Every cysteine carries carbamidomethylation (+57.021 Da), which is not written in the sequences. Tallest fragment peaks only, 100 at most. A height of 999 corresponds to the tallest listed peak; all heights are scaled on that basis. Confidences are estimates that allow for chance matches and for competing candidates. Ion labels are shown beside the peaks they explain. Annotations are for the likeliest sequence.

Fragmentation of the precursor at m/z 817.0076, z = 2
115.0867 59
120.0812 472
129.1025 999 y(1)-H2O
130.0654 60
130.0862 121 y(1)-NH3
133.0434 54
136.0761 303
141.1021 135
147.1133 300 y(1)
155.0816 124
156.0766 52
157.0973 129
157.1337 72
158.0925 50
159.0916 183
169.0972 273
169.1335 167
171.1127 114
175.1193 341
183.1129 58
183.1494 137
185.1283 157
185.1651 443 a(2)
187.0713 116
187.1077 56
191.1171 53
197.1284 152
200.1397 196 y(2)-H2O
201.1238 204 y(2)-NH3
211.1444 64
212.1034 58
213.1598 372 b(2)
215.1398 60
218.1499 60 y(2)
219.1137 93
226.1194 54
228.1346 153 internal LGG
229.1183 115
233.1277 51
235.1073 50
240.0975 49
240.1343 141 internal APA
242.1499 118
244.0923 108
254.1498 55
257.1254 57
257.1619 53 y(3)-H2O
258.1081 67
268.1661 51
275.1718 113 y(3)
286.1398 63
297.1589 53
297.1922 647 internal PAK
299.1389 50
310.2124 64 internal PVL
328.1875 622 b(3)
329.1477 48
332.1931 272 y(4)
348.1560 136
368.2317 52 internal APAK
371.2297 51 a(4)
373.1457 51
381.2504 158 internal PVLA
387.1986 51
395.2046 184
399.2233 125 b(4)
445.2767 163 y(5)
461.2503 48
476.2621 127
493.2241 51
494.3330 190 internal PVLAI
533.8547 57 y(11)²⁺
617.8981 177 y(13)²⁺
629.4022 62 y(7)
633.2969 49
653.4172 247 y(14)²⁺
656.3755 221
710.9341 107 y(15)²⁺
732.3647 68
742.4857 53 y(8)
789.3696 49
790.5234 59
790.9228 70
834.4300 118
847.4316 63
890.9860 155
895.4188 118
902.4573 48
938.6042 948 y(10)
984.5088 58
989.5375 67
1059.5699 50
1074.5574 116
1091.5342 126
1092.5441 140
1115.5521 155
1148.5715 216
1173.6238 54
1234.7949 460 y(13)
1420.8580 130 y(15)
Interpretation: VLDAPAKPVLAILGGAK [99%]
Modifications: none
Chemical formula: C76H133N19O20
Theoretical neutral mass: 1631.9974 Da
Precursor mass error: +2.0 ppm
Matched intensity: 52%
Cleavages seen: 12 of 16
Source protein: Phosphoglycerate kinase (PANT1444_LOCUS7628, A0A7S0HER1)
Residues: 213-229

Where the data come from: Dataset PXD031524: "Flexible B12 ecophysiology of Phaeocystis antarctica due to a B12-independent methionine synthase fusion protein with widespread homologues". The sample originates from Phaeocystis antarctica. Enzymatic digestion was performed using trypsin. Instrument for these spectra: Q Exactive.